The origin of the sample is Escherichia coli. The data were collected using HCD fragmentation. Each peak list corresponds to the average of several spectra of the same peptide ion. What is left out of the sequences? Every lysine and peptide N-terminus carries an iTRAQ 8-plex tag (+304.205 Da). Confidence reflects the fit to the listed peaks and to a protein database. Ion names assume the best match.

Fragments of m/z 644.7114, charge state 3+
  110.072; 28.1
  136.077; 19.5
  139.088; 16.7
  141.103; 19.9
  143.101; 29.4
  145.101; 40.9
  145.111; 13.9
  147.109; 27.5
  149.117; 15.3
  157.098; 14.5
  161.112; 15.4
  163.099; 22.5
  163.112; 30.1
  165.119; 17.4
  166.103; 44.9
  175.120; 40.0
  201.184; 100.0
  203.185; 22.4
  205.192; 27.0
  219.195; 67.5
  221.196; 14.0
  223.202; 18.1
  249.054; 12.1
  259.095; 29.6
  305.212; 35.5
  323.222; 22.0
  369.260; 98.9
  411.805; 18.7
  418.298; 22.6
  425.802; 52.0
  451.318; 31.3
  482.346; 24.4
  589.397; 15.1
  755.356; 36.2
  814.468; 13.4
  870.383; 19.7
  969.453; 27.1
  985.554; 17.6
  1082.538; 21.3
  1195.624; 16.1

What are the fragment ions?
  136.077 Imm-Y
  175.120 y1
  305.212 whole tag
  369.260 b1(2+)
  425.802 b2(2+)
  482.346 b3(2+)
  589.397 b5(2+)
  755.356 y7
  870.383 y8
  969.453 y9
  1082.538 y10
  1195.624 y11

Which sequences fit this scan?
KIIVDTYGGMAR
Match probability: 99%